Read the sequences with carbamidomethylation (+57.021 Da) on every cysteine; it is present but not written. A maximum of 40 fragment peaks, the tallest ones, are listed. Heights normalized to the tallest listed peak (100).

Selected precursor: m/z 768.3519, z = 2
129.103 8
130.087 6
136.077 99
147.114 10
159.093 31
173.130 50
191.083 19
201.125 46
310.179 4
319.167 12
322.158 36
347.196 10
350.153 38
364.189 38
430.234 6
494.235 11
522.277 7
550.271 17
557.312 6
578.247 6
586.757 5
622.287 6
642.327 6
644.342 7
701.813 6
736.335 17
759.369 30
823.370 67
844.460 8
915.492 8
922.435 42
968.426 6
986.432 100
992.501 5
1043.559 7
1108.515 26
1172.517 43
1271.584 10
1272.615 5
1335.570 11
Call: SLYWYSNQM[Oxidation]AEK
Reliability: 99%
Theoretical neutral mass: 1534.6762 Da
Explained intensity: 89%
Backbone bonds with an ion: 9 of 11
Order not shown by the fragments: S1-L2, A10-E11
Fragment assignments:
- 986.43: y8
- 136.08: Y immonium
- 823.37: y7
- 173.13: a2
- 201.13: b2
- 1172.52: y9
- 922.44: y8-CH4SO
- 350.15: internal YW
- 364.19: b3
- 322.16: internal YW-CO
- 159.09: W immonium
- 759.37: y7-CH4SO
- 1108.52: y9-CH4SO
- 736.34: y6
- 550.27: b4
- 1335.57: y10
- 494.24: y4
- 147.11: y1
- 347.20: y3
- 1271.58: y10-CH4SO
- 129.10: y1-H2O
- 522.28: a4
- 578.25: y9-NH3^2
- 968.43: y8-H2O
- 130.09: y1-NH3
- 430.23: y4-CH4SO
- 622.29: y5
- 586.76: y9^2

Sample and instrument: The material is from Homo sapiens. For these spectra the fragmentation method was HCD.